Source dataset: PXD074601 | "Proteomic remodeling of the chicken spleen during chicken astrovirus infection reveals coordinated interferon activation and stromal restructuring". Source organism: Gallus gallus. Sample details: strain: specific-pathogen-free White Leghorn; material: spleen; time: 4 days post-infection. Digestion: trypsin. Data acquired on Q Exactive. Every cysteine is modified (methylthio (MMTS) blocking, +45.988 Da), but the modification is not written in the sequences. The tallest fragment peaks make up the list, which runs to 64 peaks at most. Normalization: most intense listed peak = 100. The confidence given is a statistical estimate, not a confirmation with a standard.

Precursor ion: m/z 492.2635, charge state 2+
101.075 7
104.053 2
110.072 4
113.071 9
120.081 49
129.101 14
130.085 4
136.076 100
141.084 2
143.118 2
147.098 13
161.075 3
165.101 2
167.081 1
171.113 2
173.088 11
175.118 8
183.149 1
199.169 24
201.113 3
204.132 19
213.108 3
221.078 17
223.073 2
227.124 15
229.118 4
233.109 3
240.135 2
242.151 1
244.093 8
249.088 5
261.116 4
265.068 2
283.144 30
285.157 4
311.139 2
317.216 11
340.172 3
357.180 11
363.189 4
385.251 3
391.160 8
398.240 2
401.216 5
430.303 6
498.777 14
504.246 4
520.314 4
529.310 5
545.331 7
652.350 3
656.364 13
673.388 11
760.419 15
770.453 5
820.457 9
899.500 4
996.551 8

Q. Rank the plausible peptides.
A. YFQDLLGK [99%]

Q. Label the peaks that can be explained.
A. immonium Y = 136.08, immonium F = 120.08, a2 = 283.14, y2 = 204.13, y1-H2O = 129.10, y6-NH3 = 656.36, y6 = 673.39, internal QDL = 357.18, y3 = 317.22, y7 = 820.46, internal FQD = 391.16, internal QD = 244.09, y5 = 545.33, y4 = 430.30, y1-NH3 = 130.09, internal DL = 229.12, internal FQDL = 504.25, b2 = 311.14, internal LG-CO = 143.12, internal LG = 171.11